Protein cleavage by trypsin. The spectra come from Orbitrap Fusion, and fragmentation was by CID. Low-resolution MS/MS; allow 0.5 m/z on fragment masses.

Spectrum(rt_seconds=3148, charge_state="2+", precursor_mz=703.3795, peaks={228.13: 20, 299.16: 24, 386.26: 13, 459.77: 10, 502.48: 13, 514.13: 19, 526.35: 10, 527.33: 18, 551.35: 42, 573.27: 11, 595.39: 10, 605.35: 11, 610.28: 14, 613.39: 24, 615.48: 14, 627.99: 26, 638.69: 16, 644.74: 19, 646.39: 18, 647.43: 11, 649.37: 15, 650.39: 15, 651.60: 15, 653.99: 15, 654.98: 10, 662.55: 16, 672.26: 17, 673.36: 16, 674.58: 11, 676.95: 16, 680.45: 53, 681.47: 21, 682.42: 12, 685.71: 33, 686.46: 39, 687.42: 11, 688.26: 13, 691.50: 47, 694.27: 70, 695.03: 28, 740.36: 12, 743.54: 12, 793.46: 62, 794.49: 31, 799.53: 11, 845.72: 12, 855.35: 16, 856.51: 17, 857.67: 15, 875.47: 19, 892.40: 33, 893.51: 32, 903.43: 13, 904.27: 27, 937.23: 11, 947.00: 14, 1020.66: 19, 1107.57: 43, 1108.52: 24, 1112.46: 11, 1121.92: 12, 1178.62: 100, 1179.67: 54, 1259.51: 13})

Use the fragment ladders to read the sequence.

The precursor sits at m/z 703.3795 with charge 2+, so the neutral mass is 1404.744 Da.

In the y series, reading runs from the C-terminus and begins at water plus a proton (19.018):
y? 551.35: +532.33 = a gap, not read here
y? 680.45: +129.10 = E
y? 793.46: +113.01 = L/I
y? 892.40: +98.94 = V
y? 1020.66: +128.26 = K/Q
y? 1107.57: +86.91 = S
y? 1178.62: +71.05 = A
Gap from the last y ion to MH+: 227.13 = perhaps A + R, or K/Q + V, or L/I + N (order unknown)

Here is the b series, read from the N-terminus and starting from a proton (1.007):
b2 228.13: +227.12 = perhaps A + R, or K/Q + V, or L/I + N (order unknown)
b3 299.16: +71.03 = A
b4 386.26: +87.10 = S
b5 514.13: +127.87 = K/Q
b6 613.39: +99.26 = V
b8 855.35: +241.96 = perhaps E + L/I, or K/Q + N (order unknown)
b10 1112.46: +257.11 = perhaps A + W, or C(+57.02) + P, or E + K/Q, or R + T (order unknown)
b11 1259.51: +147.05 = F
What remains between the final b ion and the whole peptide (MH+, less water)? 128.23 = K/Q

These singly charged ions give only part of the sequence: <227.12>AS(K/Q)VLE<257.11>F(K/Q). Each L may be isoleucine.

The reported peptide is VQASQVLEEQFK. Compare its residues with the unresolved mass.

- VQ: calculated 227.127, observed 227.12
- EQ: calculated 257.101, observed 257.11
The whole peptide comes to 1404.725 Da, against 1404.744 measured.

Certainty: 99%
Fragment assignments:
* 551.35 = y4
* 680.45 = y5
* 793.46 = y6
* 892.40 = y7
* 1020.66 = y8
* 1107.57 = y9
* 1178.62 = y10
* 653.99 = y11^2+
* 228.13 = b2
* 299.16 = b3
* 386.26 = b4
* 514.13 = b5
* 613.39 = b6
* 855.35 = b8
* 1112.46 = b10
* 1259.51 = b11
* 875.47 = y7-NH3
* 595.39 = b6-H2O
* 694.27 = precursor-H2O^2+
* 681.47 = y5 iso1
* 794.49 = y6 iso1
* 1108.52 = y9 iso1
* 1179.67 = y10 iso1